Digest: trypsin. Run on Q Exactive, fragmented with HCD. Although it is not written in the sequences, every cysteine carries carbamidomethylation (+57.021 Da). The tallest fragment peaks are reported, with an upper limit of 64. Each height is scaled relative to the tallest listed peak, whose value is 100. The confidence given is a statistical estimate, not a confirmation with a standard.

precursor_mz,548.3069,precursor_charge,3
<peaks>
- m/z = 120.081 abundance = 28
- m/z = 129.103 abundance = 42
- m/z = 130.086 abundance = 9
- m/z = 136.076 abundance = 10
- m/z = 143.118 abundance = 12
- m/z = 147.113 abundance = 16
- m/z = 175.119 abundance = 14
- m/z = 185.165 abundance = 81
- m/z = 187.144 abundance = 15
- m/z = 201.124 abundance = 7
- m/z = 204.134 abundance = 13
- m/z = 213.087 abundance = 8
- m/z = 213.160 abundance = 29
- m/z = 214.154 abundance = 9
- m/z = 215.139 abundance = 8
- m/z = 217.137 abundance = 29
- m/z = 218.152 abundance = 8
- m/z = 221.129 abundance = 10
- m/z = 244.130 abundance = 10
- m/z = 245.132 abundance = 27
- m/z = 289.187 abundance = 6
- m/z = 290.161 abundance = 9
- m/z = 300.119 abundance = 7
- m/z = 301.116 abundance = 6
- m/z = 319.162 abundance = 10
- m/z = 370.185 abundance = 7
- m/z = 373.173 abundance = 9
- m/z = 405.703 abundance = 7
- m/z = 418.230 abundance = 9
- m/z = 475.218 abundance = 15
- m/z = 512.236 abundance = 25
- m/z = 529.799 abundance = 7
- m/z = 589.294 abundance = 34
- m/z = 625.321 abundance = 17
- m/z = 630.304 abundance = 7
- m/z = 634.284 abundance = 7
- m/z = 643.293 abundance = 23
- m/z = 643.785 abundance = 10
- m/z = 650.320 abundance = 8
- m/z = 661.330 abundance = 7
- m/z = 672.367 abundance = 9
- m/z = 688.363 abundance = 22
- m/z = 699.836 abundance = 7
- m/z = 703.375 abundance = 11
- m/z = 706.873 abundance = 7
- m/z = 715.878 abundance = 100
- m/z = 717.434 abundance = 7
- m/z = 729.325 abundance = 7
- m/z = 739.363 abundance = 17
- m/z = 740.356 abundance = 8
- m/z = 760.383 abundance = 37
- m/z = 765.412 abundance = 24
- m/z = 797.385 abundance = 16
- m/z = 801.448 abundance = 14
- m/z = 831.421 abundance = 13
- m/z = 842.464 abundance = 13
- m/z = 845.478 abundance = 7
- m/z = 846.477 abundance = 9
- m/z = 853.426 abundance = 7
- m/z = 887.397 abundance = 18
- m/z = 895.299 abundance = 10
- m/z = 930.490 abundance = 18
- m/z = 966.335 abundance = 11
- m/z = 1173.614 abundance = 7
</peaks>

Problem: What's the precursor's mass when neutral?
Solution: 1641.899 Da, which is the difference m/z − 1.00728 multiplied by 3.

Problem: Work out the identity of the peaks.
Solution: y1 +K 147.113 | y2 +A 218.152 | y3 +A 289.187 | y4 +E 418.230 | y6 +GN 589.294 | y7 +V 688.363 | y8 +L 801.448 | y9 +E 930.490 | y10^2 +K 529.799 | y11 +D 1173.614 | y13^2 +GI 672.367 | y14^2 +S 715.878 | y15^2 +V 765.412 | b2 +IV 213.160 | b8 842.464 | y1-18 129.103 | y1-17 130.086 | y2-17 201.124 | y14-18^2 706.873 | a2 185.165 | int DK 244.130 | int GNE 301.116 | int DKE 373.173

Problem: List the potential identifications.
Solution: IVSGIDKELVGNEAAK
Estimated confidence: 99%

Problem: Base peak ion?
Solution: The signal at m/z 715.878 corresponds to y14^2, namely the last 14 residues (SGIDKELVGNEAAK), charge 2+.